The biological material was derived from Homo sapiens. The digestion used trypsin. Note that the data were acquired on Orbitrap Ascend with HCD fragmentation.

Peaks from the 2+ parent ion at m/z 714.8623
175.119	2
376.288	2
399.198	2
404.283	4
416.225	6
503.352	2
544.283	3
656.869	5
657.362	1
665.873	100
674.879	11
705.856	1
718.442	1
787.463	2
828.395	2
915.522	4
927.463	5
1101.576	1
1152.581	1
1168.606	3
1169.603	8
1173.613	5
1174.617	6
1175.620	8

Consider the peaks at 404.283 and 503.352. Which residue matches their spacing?
Gap: 99.069 | Match: valine (V) | Residue mass: 99.068

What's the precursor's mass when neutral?
Applying (m/z − 1.00728) × 2 yields 1427.710 Da.

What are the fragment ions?
175.119 [y1+ +R] | 416.225 [y4+ +PGS] | 544.283 [y5+ +Q] | 404.283 [b1+ +(tmtpro)-V] | 503.352 [b2+ +V] | 718.442 [b4+ +SQ] | 399.198 [y4-NH3+] | 828.395 [y8-H3PO4+] | 927.463 [y9-H3PO4+] | 787.463 [b5-H3PO4+] | 915.522 [b6-H3PO4+] | 376.288 [a1+] | 665.873 [precursor-H3PO4++] | 705.856 [precursor-H2O++]

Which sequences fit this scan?
(tmtpro)-VVSQS(ph)QPGSR - 0.95

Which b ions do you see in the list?
b1, b2 and b4.

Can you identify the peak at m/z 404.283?
Identity of m/z 404.283: b1+ - the first residue (V), charge 1+.

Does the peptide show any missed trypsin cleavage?
The peptide contains none.